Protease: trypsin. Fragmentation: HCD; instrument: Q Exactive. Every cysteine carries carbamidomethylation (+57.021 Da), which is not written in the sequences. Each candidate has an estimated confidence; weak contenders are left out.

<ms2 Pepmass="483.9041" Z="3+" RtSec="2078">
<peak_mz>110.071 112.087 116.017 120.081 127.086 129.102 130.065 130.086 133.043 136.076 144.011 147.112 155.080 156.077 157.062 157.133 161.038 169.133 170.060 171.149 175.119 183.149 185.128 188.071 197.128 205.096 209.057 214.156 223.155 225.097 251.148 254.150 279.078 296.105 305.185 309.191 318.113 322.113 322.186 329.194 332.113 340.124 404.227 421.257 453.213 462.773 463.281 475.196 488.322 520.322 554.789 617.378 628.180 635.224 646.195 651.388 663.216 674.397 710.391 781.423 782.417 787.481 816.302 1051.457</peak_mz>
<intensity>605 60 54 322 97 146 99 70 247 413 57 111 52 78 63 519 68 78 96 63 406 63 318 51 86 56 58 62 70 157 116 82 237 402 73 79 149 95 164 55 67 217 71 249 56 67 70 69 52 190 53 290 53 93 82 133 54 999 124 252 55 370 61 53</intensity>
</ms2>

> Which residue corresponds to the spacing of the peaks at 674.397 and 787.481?
Taking the difference yields 113.084, in agreement with leucine or isoleucine (L/I), residue mass 113.084.

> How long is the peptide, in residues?
12 residues in total.

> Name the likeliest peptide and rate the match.
CYDSHLGPVVFR (prob. 99%)

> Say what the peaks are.
y1 (175.119) | y2 (322.186) | y3 (421.257) | y4 (520.322) | y5 (617.378) | y5^2 (309.191) | y6 (674.397) | y7 (787.481) | y8^2 (462.773) | b5 (663.216) | b5^2 (332.113) | y3-NH3 (404.227) | y10-H2O^2 (554.789) | a1 (133.043) | a2 (296.105) | a5 (635.224) | int GP-CO (127.086) | int GP (155.080) | int PV-CO (169.133) | int PV (197.128) | int HL-CO (223.155) | int SH (225.097) | int HL (251.148) | int GPV (254.150) | int DSH-H2O (322.113) | int DSH (340.124) | immonium H (110.071) | immonium R-NH3 (112.087) | immonium F (120.081) | immonium Y (136.076)